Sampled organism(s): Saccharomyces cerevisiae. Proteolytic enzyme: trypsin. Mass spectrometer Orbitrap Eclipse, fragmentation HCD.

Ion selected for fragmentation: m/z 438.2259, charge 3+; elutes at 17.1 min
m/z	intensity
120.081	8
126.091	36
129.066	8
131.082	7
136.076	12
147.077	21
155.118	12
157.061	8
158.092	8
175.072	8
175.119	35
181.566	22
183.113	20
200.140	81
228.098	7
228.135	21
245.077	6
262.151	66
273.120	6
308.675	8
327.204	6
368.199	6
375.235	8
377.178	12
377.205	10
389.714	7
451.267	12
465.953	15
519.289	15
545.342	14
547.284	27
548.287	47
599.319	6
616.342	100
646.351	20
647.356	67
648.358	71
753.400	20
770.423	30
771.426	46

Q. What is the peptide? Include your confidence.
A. SSANSLHPGSSLR
Estimated probability: 0.99

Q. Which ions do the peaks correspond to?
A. 175.119 is y1 +R, 375.235 is y3 +SL, 519.289 is y5 +GS, 616.342 is y6 +P, 308.675 is y6^2, 753.400 is y7 +H, 377.205 is y7^2, 175.072 is b2 +SS, 158.092 is y1-NH3, 599.319 is y6-NH3, 368.199 is y7-H2O^2, 157.061 is b2-H2O, 228.098 is b3-H2O, 147.077 is a2, 273.120 is int. SAN

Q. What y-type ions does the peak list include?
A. y1, y3, y5, y6 and y7.

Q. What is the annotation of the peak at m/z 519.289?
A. The signal at m/z 519.289 corresponds to y5, namely the last 5 residues (GSSLR), charge 1+.

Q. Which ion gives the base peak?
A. m/z: 616.342 | Ion: y6 | Description: the last 6 residues (PGSSLR), charge 1+